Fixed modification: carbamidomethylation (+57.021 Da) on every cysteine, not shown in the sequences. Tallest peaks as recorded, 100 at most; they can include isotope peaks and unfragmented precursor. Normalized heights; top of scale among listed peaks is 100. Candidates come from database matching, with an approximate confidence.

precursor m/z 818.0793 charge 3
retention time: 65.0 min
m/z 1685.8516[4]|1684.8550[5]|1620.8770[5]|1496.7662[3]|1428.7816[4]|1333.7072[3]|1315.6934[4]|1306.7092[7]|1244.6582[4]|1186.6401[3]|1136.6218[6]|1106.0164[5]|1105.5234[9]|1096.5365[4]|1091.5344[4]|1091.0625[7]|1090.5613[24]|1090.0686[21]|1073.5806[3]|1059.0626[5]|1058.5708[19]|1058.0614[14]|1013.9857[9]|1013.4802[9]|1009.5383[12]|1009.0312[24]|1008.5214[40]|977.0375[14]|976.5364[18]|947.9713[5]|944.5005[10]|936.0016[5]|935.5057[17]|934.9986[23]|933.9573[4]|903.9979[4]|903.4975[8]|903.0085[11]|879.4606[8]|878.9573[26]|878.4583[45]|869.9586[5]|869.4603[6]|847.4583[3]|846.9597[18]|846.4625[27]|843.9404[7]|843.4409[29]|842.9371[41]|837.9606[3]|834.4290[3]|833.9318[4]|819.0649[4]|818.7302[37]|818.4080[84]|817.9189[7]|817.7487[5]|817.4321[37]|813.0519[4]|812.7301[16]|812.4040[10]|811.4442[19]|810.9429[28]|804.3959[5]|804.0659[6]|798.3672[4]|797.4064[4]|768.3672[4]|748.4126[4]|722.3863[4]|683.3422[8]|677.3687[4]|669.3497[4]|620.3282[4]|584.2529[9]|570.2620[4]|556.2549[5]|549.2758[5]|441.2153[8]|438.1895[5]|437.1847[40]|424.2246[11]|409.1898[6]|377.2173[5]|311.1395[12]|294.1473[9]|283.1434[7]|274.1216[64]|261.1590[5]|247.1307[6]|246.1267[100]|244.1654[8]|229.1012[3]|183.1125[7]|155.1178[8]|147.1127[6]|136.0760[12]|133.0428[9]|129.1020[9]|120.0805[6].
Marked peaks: 147.1127 -> y1 | 294.1473 -> y2 | 441.2153 -> y3 | 570.2620 -> y4 | 683.3422 -> y5 | 798.3672 -> y6 | 1306.7092 -> y11 | 722.3863 -> y12^2 | 1684.8550 -> y15 | 842.9371 -> y15^2 | 878.4583 -> y16^2 | 934.9986 -> y17^2 | 1090.0686 -> y19^2 | 274.1216 -> b2 | 437.1847 -> b3 | 584.2529 -> b4 | 768.3672 -> b6 | 129.1020 -> y1-H2O | 377.2173 -> y3-CH4SO | 847.4583 -> y7-CH4SO | 1620.8770 -> y15-CH4SO | 810.9429 -> y15-CH4SO^2 | 833.9318 -> y15-H2O^2 | 846.4625 -> y16-CH4SO^2 | 869.4603 -> y16-H2O^2 | 1058.0614 -> y19-CH4SO^2 | 133.0428 -> a1 | 246.1267 -> a2 | 409.1898 -> a3 | 556.2549 -> a4 | 812.4040 -> precursor-NH3^3 | 261.1590 -> internal FI | 283.1434 -> internal YF-CO | 311.1395 -> internal YF | 424.2246 -> internal LYF | 549.2758 -> internal PSGHGL | 120.0805 -> imm(F) | 136.0760 -> imm(Y) | 247.1307 -> a2 isotope | 438.1895 -> b3 isotope | 811.4442 -> y15-CH4SO^2 isotope | 834.4290 -> y15-H2O^2 isotope | 843.4409 -> y15^2 isotope | 843.9404 -> y15^2 2nd isotope | 846.9597 -> y16-CH4SO^2 isotope | 869.9586 -> y16-H2O^2 isotope | 878.9573 -> y16^2 isotope | 879.4606 -> y16^2 2nd isotope | 935.5057 -> y17^2 isotope | 936.0016 -> y17^2 2nd isotope | 1058.5708 -> y19-CH4SO^2 isotope | 1090.5613 -> y19^2 isotope | 1091.0625 -> y19^2 2nd isotope | 1685.8516 -> y15 isotope
Assignment: CLYFIAPSGHGLKPLDIEFM[+15.9949]K, very high, 99%
Theoretical neutral mass: 2451.2331 Da
Mass error: -6.9 ppm
Share of listed intensity explained: 62%
Backbone bonds with an ion: 13 of 20
Residues whose order the peaks leave open: C1-L2, P7-G9, G11-L15

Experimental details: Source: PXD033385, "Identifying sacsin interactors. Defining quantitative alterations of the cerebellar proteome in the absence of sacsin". Species listed for the study: Homo sapiens and Mus musculus. Sample conditions: strain: C57BL/6; material: cerebellum; genotype: Sacs knockout; extract: whole tissue lysate (8 M urea); method: Orbitrap Exploris 480. The digest was prepared with trypsin. The spectra were recorded with HCD fragmentation.